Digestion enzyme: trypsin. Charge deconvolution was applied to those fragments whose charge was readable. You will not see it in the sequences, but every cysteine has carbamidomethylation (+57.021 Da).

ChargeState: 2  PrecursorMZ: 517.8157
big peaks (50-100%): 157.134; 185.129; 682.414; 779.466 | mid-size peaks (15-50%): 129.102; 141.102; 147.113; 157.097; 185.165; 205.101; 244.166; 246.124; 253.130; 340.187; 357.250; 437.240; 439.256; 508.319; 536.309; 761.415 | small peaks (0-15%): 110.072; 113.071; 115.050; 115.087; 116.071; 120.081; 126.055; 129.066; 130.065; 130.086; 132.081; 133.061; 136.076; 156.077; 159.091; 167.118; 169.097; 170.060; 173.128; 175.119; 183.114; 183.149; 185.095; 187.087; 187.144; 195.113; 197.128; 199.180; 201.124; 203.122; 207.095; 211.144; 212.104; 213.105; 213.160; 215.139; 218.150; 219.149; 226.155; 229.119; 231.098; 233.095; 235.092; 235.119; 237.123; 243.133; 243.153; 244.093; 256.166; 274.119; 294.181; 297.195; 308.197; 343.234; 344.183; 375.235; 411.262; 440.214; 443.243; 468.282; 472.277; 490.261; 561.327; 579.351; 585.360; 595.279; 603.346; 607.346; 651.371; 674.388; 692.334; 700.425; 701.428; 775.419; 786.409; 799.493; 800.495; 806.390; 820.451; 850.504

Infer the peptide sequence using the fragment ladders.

The neutral mass calculated from the precursor m/z 517.8157 and charge 2+ is 1033.617 Da.

y series, C-terminal residue first, counted from water plus a proton (19.018):
y1 147.113: +128.095 = K
y2 244.166: +97.053 = P
y3 343.234: +99.068 = V
y4 472.277: +129.043 = E
y5 585.360: +113.083 = L/I
y6 682.414: +97.054 = P
y7 779.466: +97.052 = P
y8 850.504: +71.038 = A
Step from the last y ion to MH+: 184.12 = possibly A + L/I

Reading from the N-terminal end, the b series starts at a proton (1.007):
b2 185.129: +184.122 = possibly A + L/I
b3 256.166: +71.037 = A

What the steps support is [184.122 Da]APPLEVPK; they leave the rest open. Read L as L or I.

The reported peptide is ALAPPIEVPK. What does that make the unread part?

Gap 184.122 -> AL (184.121)
Its calculated mass is 1033.617 Da, and the precursor gives 1033.617.

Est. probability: 99%
Explained peaks: 147.113 = y1 +K, 244.166 = y2 +P, 343.234 = y3 +V, 472.277 = y4 +E, 585.360 = y5 +I, 682.414 = y6 +P, 779.466 = y7 +P, 850.504 = y8 +A, 185.129 = b2 +AL, 256.166 = b3 +A, 129.102 = y1-H2O, 130.086 = y1-NH3, 226.155 = y2-H2O, 167.118 = b2-H2O, 674.388 = b7-H2O, 157.134 = a2, 308.197 = PPI internal, 340.187 = PIE internal, 437.240 = PPIE internal, 439.256 = PIEV internal, 536.309 = PPIEV internal